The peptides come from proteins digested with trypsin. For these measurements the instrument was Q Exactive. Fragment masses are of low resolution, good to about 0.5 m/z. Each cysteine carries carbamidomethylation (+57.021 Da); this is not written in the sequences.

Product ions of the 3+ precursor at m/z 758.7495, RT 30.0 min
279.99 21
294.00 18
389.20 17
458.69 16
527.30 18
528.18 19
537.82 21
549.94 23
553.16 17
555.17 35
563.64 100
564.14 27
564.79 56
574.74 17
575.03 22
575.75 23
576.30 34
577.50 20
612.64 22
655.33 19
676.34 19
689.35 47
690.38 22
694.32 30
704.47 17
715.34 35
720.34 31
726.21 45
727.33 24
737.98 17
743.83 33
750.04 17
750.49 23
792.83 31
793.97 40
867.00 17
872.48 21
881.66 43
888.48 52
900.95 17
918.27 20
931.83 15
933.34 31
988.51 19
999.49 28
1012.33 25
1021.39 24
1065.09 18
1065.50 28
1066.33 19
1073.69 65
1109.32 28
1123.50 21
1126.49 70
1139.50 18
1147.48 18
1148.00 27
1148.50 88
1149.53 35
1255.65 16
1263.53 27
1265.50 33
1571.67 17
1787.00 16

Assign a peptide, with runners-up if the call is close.
* KGDIIKENLDPYQAITIQSK	99%

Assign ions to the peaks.
527.30  b5
563.64  b10^2+
575.03  y10^2+
576.30  y5
612.64  b11^2+
655.33  b6
689.35  y6
690.38  y6 13C
694.32  b12^2+
888.48  y8
900.95  b16^2+
1021.39  b18^2+
1073.69  y19^2+
1126.49  b10
1148.50  y10
1149.53  y10 13C
1263.53  y11